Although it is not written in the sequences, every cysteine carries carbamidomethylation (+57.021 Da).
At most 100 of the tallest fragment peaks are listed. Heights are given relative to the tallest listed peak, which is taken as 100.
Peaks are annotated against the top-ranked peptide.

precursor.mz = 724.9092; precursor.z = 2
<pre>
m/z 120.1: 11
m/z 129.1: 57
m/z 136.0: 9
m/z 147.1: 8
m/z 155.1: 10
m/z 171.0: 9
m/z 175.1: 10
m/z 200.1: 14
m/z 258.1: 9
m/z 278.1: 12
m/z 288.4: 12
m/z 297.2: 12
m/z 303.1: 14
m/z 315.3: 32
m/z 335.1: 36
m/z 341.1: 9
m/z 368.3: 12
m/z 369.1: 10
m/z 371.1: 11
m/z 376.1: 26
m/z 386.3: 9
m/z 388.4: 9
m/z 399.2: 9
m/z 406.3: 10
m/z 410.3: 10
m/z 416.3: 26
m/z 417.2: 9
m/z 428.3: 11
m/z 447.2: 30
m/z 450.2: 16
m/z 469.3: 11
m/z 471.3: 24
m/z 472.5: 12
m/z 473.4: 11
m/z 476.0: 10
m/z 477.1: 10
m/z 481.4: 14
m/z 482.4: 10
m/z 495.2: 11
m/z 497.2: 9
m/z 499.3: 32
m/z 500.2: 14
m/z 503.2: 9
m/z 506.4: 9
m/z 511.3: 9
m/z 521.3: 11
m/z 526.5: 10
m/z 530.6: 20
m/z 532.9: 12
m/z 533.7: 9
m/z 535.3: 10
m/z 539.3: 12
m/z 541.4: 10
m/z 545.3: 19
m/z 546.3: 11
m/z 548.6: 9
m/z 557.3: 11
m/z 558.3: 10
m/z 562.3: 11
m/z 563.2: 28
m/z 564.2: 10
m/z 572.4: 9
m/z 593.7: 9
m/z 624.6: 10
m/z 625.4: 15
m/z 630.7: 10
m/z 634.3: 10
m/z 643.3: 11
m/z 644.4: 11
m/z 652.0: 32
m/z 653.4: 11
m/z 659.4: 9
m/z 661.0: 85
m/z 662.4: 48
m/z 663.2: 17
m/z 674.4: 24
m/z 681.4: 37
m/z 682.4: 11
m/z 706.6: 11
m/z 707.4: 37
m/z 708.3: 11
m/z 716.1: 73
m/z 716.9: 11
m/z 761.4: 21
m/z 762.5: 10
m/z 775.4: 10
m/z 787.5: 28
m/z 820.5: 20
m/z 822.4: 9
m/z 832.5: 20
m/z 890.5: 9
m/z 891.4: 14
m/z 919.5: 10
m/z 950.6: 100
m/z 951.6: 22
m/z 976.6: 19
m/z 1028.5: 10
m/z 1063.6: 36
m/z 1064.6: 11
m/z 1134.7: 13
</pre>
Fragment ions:
ion	m/z
y1	147.1
y2	303.1
y3	416.3
y4	545.3
y5	674.4
y6	787.5
y7	950.6
y8	1063.6
y9	1134.7
y11 2+	661.0
b2	200.1
b3	315.3
b4	386.3
b5	499.3
b6	662.4
b7	775.4
y1-H2O	129.1
b3-H2O	297.2
b4-H2O	368.3
b6-H2O	644.4
a5	471.3
b11 2+ or y11-H2O 2+	652.0
precursor-H2O 2+	716.1
Y immonium	136.0
y3 13C	417.2
b5 13C	500.2
b6 13C	663.2
y7 13C	951.6
y8 13C	1064.6
Candidate: KADAIYLEEIRK
ID confidence: 0.99
Modified residues: none | Monoisotopic mass: 1447.8035 Da | Cleavages seen: 11 of 11 | Protein: GMP synthase [glutamine-hydrolyzing] (guaA, A0A7Y7US27) | Position in protein: 418-429 | Stretches of unproven order: none

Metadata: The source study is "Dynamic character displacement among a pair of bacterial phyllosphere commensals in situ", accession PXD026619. The study covers Rhizobium sp. Leaf68 and Sphingomonas sp. Leaf257. Digestion protease: trypsin. Instrument = Orbitrap Fusion; fragmentation = HCD. The fragment scans are low resolution (about ±0.5 m/z).